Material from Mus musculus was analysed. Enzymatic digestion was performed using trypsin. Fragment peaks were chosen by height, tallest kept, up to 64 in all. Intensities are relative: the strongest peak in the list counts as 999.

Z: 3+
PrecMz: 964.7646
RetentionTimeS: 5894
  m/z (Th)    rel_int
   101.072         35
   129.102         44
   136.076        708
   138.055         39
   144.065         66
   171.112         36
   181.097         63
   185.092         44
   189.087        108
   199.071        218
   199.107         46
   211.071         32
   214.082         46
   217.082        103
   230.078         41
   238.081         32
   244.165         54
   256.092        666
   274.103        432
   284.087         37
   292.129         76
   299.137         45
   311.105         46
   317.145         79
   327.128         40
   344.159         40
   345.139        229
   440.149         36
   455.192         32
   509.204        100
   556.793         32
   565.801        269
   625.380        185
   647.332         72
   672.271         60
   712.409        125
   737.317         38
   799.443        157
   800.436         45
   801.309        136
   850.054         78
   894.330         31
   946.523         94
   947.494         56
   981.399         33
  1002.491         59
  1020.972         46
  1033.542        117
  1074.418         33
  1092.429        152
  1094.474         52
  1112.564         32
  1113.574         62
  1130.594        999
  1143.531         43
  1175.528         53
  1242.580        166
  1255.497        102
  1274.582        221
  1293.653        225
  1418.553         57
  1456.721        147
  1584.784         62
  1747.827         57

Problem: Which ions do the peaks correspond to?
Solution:
244.165  y2 +PK
625.380  y5 +PQR
712.409  y6 +S
799.443  y7 +S
1033.542  y9 +SF
1130.594  y10 +P
565.801  y10^2+
1293.653  y11 +Y
647.332  y11^2+
1456.721  y12 +Y
1584.784  y13 +Q
1747.827  y14 +Y
1175.528  y18^2+
1274.582  y20^2+ +PT
217.082  b2 +DT
274.103  b3 +G
345.139  b4 +A
129.102  y1-18
1113.574  y10-17
556.793  y10-18^2+
1143.531  y18-64^2+
1242.580  y20-64^2+
199.071  b2-18
256.092  b3-18
327.128  b4-18
1418.553  b12-18
189.087  a2
317.145  a4
171.112  internal-PT-28
181.097  internal-PT-18
185.092  internal-PS
199.107  internal-PT
292.129  internal-YQ
311.105  internal-YM(ox)
440.149  internal-M(ox)YE
455.192  internal-YQY
509.204  internal-PTYM(ox)
672.271  internal-PTYM(ox)Y
801.309  internal-PTYM(ox)YE
101.072  immonium Q
136.076  immonium Y

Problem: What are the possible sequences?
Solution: {"DTGAPTYM(ox)YEYQYYPSFSSPQRPK": 0.99}

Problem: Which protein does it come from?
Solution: Carboxylesterase 1F (Ces1f, Q91WU0), residues 437 to 460.

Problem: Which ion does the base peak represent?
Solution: That peak, m/z 1130.594, is y10: the last 10 residues (PSFSSPQRPK), charge 1+.